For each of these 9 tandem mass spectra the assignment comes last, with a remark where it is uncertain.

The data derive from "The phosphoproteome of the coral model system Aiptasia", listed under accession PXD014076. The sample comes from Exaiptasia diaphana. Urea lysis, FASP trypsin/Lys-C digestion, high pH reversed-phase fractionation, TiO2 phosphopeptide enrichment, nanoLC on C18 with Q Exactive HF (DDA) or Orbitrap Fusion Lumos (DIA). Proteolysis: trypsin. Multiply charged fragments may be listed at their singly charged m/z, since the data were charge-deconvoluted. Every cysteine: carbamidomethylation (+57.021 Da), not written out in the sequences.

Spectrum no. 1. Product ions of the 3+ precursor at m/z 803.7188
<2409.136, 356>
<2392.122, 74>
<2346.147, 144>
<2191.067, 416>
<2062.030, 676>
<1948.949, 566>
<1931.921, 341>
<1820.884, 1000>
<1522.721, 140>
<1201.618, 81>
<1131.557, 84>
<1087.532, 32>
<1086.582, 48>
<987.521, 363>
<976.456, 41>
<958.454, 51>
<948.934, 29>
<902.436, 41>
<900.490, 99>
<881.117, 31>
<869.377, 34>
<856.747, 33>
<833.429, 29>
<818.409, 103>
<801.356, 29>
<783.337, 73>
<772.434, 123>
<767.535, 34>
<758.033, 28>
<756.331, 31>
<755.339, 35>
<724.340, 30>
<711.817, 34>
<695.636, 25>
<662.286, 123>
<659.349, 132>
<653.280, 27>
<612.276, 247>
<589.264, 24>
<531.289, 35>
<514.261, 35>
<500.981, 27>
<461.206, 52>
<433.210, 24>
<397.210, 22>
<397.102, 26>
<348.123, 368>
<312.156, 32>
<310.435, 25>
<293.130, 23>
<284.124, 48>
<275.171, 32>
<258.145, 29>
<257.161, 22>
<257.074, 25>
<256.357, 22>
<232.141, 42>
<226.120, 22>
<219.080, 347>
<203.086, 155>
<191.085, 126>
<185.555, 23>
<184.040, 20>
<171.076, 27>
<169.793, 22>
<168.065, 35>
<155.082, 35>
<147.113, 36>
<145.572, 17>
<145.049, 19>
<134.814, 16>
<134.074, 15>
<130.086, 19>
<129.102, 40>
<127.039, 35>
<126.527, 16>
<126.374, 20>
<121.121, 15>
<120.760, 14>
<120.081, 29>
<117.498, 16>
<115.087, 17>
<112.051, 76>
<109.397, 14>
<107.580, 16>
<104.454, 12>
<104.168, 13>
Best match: M[Oxidation]AELQGQLGNQDVSQIQQQQK + a sodium ion in place of a proton (+21.982 Da) (site open) [probable]
Ion assignments:
129.102: y1-H2O
130.086: y1-NH3
147.113: y1
155.082: b2-CH4SO
191.085: a2
219.080: b2
257.161: y2-H2O
258.145: y2-NH3
275.171: y2
284.124: b3-CH4SO
348.123: b3
397.210: b4-CH4SO
433.210: a4
461.206: b4
514.261: y4-NH3
531.289: y4
589.264: b5
659.349: y5
756.331: b7-H2O
772.434: y6
818.409: y14(2+)
900.490: y7
902.436: y16-NH3(2+)
987.521: y8
1086.582: y9
1087.532: y19-NH3(2+)
1131.557: y20(2+)
1522.721: y13
1820.884: y16
1931.921: y17-NH3
1948.949: y17
2062.030: y18
2191.067: y19
2409.136: precursor

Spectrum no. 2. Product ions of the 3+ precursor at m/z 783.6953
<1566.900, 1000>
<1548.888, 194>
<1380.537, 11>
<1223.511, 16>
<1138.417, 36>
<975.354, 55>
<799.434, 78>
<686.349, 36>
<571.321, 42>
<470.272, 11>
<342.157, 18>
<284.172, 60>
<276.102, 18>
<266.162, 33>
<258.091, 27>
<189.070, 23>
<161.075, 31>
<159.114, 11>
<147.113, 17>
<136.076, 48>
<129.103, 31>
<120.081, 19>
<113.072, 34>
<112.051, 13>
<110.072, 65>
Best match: GMSVTCTSEYIEAVIDTSVHK, carrying a sodium ion in place of a proton (+21.982 Da) at an undetermined site [probable]
Ion assignments:
110.072: imm H
129.103: y1-H2O
136.076: imm Y
147.113: y1
161.075: a2
189.070: b2
258.091: b3-H2O
266.162: y2-H2O
276.102: b3
284.172: y2
470.272: y4
571.321: y5
686.349: y6
799.434: y7
975.354: b9
1138.417: b10
1380.537: b12

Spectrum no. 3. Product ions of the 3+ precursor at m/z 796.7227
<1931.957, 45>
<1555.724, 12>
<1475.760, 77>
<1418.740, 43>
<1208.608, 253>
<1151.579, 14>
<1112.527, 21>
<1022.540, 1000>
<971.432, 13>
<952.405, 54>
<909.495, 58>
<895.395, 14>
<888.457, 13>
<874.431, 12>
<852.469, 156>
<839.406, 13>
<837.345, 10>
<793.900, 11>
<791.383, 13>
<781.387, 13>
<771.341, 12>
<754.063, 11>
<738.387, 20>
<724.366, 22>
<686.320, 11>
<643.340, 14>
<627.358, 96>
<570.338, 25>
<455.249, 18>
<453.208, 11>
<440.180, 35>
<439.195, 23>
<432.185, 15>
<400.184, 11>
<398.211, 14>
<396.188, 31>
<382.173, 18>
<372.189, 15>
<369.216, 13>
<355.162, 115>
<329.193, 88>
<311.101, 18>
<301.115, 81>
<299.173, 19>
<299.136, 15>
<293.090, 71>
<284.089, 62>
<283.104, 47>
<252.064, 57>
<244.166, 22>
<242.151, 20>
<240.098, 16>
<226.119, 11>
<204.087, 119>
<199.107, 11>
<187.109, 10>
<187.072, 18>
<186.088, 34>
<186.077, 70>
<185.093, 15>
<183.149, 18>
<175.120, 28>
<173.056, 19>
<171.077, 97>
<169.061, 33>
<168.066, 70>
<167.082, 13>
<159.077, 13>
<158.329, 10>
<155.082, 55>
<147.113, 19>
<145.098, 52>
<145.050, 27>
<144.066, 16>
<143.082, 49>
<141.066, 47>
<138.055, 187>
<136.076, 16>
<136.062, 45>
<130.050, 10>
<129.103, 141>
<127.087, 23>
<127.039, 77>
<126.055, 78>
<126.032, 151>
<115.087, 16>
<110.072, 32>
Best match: QGDVGPSGSQGPIGEP[Oxidation]GPQGP[Oxidation]KGPR [likely]
Ion assignments:
127.087: int(GP-CO)
143.082: int(P[Oxidation]G-CO)
155.082: int(GP)
159.077: int(GE-CO)
167.082: int(PS-H2O)
169.061: b2-NH3
171.077: int(P[Oxidation]G)
173.056: int(GD)
175.120: y1
185.093: int(PS)
186.088: b2
187.072: int(GE)
226.119: int(PQ)
242.151: int(P[Oxidation]K)
283.104: b3-H2O
284.089: b3-NH3
299.136: int(QGP[Oxidation])
299.173: int(GP[Oxidation]K)
301.115: b3
329.193: y3
372.189: a4
382.173: b4-H2O
396.188: int(P[Oxidation]GPQ)
400.184: b4
439.195: b5-H2O
440.180: b5-NH3
453.208: int(P[Oxidation]GPQG)
455.249: y9(2+)
570.338: y5
627.358: y6
738.387: y15(2+)
793.900: y16-NH3(2+)
852.469: y8
874.431: y18(2+)
895.395: b10-H2O
909.495: y9
952.405: b11-H2O
1022.540: y10
1151.579: y11
1208.608: y12
1418.740: y14
1475.760: y15
1931.957: y20

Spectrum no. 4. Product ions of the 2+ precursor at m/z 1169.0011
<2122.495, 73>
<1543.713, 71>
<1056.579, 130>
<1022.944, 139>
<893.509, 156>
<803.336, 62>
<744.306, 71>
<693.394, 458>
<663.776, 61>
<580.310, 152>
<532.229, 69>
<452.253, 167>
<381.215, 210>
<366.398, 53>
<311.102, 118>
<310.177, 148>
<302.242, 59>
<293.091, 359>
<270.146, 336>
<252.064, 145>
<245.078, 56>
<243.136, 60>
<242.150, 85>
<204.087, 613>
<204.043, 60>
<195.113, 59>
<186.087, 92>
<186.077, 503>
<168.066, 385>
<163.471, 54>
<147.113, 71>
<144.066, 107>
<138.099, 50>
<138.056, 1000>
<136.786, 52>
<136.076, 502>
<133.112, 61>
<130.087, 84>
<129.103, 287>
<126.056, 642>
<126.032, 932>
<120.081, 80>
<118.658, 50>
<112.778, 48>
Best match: SSIEDYDDS[Phospho]TSYTVLQAAYK as its M+1 isotope [possible]; SSIEDYDDSTS[Phospho]YTVLQAAYK as its M+1 isotope [unlikely]; SSIEDYDDST[Phospho]SYTVLQAAYK as its M+1 isotope [unlikely]; SSIEDY[Phospho]DDSTSYTVLQAAYK as its M+1 isotope [unlikely]
Ion assignments (top candidate):
129.103: y1-H2O
130.087: y1-NH3
136.076: imm Y
147.113: y1
270.146: b3-H2O
310.177: y2
381.215: y3
452.253: y4
532.229: b5
580.310: y5
693.394: y6
893.509: y8
1056.579: y9

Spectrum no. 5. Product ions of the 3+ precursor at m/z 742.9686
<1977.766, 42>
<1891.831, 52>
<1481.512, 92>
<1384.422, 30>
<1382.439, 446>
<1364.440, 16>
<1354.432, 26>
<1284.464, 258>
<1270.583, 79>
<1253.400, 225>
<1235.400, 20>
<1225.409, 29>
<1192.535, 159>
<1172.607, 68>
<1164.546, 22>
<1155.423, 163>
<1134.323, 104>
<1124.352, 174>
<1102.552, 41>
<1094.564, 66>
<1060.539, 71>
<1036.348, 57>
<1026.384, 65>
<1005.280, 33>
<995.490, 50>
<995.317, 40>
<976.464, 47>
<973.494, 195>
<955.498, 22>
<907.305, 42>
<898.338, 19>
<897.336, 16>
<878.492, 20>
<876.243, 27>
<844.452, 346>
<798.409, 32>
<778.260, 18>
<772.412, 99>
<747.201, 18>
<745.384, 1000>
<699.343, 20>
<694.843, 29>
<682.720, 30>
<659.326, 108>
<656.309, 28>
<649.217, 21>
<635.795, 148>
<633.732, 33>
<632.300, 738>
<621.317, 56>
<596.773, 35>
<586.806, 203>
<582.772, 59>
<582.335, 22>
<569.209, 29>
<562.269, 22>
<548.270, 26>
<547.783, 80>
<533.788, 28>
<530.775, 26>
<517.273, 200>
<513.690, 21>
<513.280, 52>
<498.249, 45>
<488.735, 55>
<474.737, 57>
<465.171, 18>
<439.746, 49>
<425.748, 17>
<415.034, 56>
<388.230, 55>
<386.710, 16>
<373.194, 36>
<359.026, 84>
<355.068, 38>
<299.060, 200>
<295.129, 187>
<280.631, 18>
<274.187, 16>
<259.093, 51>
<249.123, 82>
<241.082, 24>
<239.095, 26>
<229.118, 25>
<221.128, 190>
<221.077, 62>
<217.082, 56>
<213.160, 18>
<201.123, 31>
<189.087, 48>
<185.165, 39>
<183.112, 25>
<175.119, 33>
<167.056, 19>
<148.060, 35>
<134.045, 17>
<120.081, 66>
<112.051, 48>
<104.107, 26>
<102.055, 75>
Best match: TFPHDDS[Phospho]DEEEVIDENVR as its M+1 isotope [confident]
Elemental formula: C89H133N24O41P | Order taken from the database: T1-F2, P3-D8
Ion assignments:
102.055: imm E
120.081: imm F
175.119: y1
185.165: int(VI-CO)
201.123: int(EV-CO)
213.160: int(VI)
221.128: a2
229.118: int(EV)
241.082: int(EE-H2O)
249.123: b2
259.093: int(EE)
274.187: y2
373.194: y6(2+)
388.230: y3
465.171: int(PHDD)
513.690: b9-H3PO4(2+)
517.273: y4
632.300: y5
682.720: b11-H2O(2+)
745.384: y6
747.201: int(PHDDS[Phospho]D)
844.452: y7
897.336: b8-H3PO4
898.338: b8-H3PO4 isotope
973.494: y8
995.317: b8
1026.384: b17(2+)
1124.352: b9
1155.423: b10-H3PO4
1225.409: a10
1253.400: b10
1284.464: b11-H3PO4
1364.440: b11-H2O
1382.439: b11
1481.512: b12
1977.766: y16

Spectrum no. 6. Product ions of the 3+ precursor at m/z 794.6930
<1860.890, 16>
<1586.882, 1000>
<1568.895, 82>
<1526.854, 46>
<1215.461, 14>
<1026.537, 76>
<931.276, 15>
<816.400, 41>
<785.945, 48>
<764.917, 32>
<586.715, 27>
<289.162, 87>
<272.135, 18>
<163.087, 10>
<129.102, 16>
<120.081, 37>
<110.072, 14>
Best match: FDT[Phospho]DN[Deamidated]QEIQALPLGAQVGDNR [possible]; FDT[Phospho]DNQ[Deamidated]EIQALPLGAQVGDNR [unlikely]
Ion assignments (top candidate):
120.081: imm F
272.135: y2-NH3
289.162: y2
816.400: y8
931.276: b7
1026.537: y10

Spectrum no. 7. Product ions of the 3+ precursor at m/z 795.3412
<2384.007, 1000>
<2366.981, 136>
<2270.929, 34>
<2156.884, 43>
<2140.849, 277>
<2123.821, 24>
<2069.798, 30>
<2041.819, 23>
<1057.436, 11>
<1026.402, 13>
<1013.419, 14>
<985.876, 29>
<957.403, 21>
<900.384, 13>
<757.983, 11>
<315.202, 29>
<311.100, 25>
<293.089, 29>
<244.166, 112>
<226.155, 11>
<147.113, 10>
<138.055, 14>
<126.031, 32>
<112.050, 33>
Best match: INNEDLNNNNQENMTSSVAPK, carrying a calcium ion in place of two protons (+37.947 Da) at an undetermined site [possible]
Ion assignments:
147.113: y1
226.155: y2-H2O
244.166: y2
315.202: y3
957.403: y17(2+)
1013.419: y18-NH3(2+)
2041.819: a18
2069.798: b18
2123.821: b19-NH3
2140.849: b19
2156.884: y19
2270.929: y20
2384.007: precursor

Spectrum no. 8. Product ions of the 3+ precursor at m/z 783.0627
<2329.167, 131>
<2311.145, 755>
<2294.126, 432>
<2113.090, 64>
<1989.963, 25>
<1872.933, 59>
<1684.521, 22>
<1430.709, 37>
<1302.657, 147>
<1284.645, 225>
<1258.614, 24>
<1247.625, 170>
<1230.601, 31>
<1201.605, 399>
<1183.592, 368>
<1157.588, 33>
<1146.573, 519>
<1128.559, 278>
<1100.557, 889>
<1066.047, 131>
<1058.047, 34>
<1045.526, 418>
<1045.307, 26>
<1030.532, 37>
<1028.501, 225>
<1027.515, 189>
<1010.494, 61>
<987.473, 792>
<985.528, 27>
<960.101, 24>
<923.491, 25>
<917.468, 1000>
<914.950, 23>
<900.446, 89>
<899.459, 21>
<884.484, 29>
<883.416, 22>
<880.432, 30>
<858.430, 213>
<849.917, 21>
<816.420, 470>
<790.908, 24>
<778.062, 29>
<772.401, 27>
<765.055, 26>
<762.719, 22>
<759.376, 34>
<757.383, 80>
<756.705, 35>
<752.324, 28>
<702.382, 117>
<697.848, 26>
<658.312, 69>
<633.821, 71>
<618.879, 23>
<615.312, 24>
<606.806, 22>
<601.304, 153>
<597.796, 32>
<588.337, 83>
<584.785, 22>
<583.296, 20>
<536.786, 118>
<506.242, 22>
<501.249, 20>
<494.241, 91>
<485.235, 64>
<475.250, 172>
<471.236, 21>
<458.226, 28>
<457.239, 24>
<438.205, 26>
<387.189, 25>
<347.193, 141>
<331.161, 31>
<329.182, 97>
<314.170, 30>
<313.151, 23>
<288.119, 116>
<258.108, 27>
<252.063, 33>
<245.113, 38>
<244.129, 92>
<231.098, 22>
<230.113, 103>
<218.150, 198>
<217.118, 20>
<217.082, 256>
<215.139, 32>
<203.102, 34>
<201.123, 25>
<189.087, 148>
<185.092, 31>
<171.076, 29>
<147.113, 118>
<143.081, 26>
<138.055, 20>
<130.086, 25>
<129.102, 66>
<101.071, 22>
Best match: SEAVDRVTELTTQTNNLQQ[Deamidated]AK [confident]
Elemental formula: C96H163N29O39 | Order taken from the database: S1-E2
Ion assignments:
101.071: imm Q
129.102: y1-H2O
130.086: y1-NH3
147.113: y1
185.092: int(TT-H2O)
189.087: a2
201.123: y2-NH3
203.102: int(TT)
215.139: int(LT)
217.082: b2
218.150: y2
230.113: int(TQ)
231.098: int(TE)
258.108: int(QQ[Deamidated])
288.119: b3
313.151: int(TTQ-H2O)
329.182: y3-H2O
331.161: int(TTQ)
347.193: y3
387.189: b4
457.239: y4-H2O
458.226: y4-NH3
475.250: y4
485.235: b9-H2O(2+)
494.241: b9(2+)
588.337: y5
601.304: b11(2+)
615.312: y11-H2O(2+)
658.312: b6
702.382: y6
757.383: b7
816.420: y7
858.430: b8
880.432: b16(2+)
899.459: y8-H2O
900.446: y8-NH3
917.468: y8
923.491: y16(2+)
987.473: b9
1027.515: y9-H2O
1028.501: y9-NH3
1030.532: y18(2+)
1045.526: y9
1066.047: y19(2+)
1100.557: b10
1128.559: y10-H2O
1146.573: y10
1183.592: b11-H2O
1201.605: b11
1230.601: y11-NH3
1247.625: y11
1284.645: b12-H2O
1302.657: b12
1430.709: b13
1872.933: b17
2113.090: y19-H2O

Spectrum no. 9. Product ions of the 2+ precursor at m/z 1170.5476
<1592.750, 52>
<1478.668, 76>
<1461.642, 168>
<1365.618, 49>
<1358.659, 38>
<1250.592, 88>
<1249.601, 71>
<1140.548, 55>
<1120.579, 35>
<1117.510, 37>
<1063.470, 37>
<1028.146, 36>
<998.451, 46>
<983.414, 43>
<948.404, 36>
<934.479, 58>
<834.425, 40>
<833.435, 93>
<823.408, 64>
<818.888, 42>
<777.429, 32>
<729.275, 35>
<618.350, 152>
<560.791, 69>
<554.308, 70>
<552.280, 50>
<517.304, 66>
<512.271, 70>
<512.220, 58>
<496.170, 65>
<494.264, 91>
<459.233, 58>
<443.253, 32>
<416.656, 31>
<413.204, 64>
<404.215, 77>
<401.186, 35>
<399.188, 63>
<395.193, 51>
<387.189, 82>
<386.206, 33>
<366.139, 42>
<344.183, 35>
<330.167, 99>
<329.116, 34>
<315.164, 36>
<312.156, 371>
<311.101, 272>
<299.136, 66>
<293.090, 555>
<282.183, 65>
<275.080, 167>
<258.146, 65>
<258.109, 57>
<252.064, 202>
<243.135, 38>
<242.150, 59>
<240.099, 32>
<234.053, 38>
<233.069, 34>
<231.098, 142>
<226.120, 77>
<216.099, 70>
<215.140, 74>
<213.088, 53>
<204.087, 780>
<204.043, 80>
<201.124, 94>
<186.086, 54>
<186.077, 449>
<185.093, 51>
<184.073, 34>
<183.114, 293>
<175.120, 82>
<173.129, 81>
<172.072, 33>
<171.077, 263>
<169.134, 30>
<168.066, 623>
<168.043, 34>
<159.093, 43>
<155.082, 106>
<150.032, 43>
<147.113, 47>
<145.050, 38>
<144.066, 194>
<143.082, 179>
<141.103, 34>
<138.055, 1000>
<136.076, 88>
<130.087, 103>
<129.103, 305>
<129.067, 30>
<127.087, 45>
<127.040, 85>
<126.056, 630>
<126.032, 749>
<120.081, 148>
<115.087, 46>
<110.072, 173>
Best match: VTELSMSLNDSNN[Deamidated]TSQTLQEK [possible]; VTELSMSLNDSN[Deamidated]NTSQTLQEK [unlikely]; VTELSMSLNDSNNTSQ[Deamidated]TLQEK [unlikely]
Ion assignments (top candidate):
129.103: y1-H2O
130.087: y1-NH3
147.113: y1
173.129: a2
183.114: b2-H2O
201.124: b2
258.146: y2-H2O
312.156: b3-H2O
330.167: b3
386.206: y3-H2O
387.189: y3-NH3
404.215: y3
443.253: b4
512.271: b5-H2O
517.304: y4
618.350: y5
833.435: y7
934.479: y8
1250.592: y11
1365.618: y12
1461.642: y13-H2O
1592.750: y14